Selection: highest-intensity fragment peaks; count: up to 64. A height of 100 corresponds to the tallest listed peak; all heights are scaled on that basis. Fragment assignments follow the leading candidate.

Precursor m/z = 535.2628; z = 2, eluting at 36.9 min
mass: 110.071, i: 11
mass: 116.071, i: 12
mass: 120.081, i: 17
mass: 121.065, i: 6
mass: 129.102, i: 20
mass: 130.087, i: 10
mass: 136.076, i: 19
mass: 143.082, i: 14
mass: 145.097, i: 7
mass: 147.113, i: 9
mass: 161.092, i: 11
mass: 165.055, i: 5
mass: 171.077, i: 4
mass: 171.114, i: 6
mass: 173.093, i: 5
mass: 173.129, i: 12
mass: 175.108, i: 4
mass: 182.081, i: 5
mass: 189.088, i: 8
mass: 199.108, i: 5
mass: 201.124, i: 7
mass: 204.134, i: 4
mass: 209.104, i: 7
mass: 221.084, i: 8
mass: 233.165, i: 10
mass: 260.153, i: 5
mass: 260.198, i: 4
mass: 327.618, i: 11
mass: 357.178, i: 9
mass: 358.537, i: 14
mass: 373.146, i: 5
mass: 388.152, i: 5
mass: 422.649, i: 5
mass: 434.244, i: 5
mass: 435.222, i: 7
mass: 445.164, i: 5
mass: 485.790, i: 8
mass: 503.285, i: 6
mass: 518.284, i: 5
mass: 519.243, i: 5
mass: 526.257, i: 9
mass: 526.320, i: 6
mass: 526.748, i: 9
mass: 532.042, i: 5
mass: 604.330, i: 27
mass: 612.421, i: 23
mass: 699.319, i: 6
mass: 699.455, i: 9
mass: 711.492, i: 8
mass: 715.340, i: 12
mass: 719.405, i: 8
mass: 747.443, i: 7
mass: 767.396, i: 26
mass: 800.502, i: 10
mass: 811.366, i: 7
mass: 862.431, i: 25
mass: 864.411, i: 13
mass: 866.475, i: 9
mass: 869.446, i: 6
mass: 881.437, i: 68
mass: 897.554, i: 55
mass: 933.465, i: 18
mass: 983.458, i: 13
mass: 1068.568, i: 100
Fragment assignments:
mz,ion
147.113,y1+ +K
260.198,y2+ +L
503.285,y4+ +NE
604.330,y5+ +T
767.396,y6+ +Y
881.437,y7+ +N
189.088,b2+ +ST
129.102,y1-H2O+
130.087,y1-NH3+
864.411,y7-NH3+
171.077,b2-H2O+
161.092,a2+
526.257,parent-H2O++
526.748,parent-NH3++
357.178,internal-NEL
136.076,imm Y
Interpretation: STNYTNELK
Match confidence: very strong, 99%
Other possibilities: none in contention
Calculated mass: 1068.5088 Da
Precursor error: +2.1 ppm
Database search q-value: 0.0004
Species: Homo sapiens
Precursor neutral mass: 1068.511 Da

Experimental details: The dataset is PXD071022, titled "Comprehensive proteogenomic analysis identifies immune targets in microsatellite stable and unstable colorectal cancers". The sample was obtained from Homo sapiens. The sample: material: primary tumor tissue (colon); clinical group: colorectal adenocarcinoma; extract: HLA class I peptides (W6/32 immunoprecipitation). Digestion protocol: none (no protease). Instrument for these spectra: Orbitrap Ascend.